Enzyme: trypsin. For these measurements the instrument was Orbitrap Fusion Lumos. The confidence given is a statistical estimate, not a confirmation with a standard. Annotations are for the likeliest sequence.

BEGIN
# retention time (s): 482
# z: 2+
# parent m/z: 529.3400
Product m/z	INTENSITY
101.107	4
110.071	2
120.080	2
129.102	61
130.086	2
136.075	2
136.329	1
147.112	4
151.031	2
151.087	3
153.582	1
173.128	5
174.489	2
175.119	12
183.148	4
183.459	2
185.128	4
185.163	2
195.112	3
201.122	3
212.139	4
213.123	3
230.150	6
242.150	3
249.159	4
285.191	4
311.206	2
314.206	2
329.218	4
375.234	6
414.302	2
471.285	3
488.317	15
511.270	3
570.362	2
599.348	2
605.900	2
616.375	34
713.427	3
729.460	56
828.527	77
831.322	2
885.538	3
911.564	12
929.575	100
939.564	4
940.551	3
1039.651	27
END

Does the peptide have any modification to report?
The answer is no.

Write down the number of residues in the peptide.
Its length is 9 residues.

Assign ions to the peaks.
175.119 y1 +R | 375.234 y3 +SL | 488.317 y4 +L | 616.375 y5 +Q | 729.460 y6 +L | 828.527 y7 +V | 929.575 y8 +T | 230.150 b2 +KT | 329.218 b3 +V | 570.362 b5 +LQ | 599.348 y5-NH3 | 911.564 y8-H2O | 212.139 b2-H2O | 213.123 b2-NH3 | 311.206 b3-H2O | 101.107 a1 | 173.128 internal-TV-CO | 201.122 internal-TV | 242.150 internal-LQ | 314.206 internal-TVL

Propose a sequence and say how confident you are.
KTVLQLSLR 0.99

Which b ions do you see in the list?
b2, b3 and b5.

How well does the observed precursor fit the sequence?
The m/z should be 529.3400 in theory, so the error is -0.1 ppm.

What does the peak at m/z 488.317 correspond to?
You are looking at y4 at m/z 488.317, which corresponds to the last 4 residues (LSLR), charge 1+.